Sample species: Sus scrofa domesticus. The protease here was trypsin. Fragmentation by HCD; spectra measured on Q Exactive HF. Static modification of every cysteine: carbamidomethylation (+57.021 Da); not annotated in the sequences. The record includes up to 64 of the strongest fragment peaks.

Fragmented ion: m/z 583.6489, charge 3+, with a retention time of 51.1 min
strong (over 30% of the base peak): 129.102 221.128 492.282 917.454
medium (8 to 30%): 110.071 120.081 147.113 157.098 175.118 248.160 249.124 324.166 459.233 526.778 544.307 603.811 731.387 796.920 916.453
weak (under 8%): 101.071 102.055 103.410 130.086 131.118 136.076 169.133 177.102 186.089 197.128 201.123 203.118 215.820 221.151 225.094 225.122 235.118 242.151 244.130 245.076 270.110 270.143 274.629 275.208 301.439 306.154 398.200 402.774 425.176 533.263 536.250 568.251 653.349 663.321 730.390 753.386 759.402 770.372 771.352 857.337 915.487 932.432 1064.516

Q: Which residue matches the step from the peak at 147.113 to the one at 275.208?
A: Gap: 128.095 | Match: lysine (K) | Residue mass: 128.095

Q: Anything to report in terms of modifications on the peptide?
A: No modifications to list.

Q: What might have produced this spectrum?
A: GVSSLVGPHGVGASPGDKK (confidence 99%)

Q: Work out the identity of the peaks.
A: 110.071 (imm(H)), 129.102 (a2), 130.086 (y1-17), 147.113 (y1), 157.098 (b2), 244.130 (b3), 270.110 (internal PGD), 275.208 (y2), 398.200 (internal PGDK), 526.778 (y11^2+), 544.307 (y5), 603.811 (y13^2+), 653.349 (y14^2+), 759.402 (y8), 796.920 (y17^2+), 915.487 (y10)

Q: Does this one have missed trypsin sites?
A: 1 missed: after K18.

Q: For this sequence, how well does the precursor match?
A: The deviation from the calculated m/z of 583.6478 is +1.8 ppm.

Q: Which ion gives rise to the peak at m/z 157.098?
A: For m/z 157.098, the assignment is b2: the first 2 residues (GV), charge 1+.

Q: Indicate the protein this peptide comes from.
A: DIS3-like exonuclease 2 (DIS3L2, A0A8D1RBY4), residues 18 to 36 (shared; other genes: 5).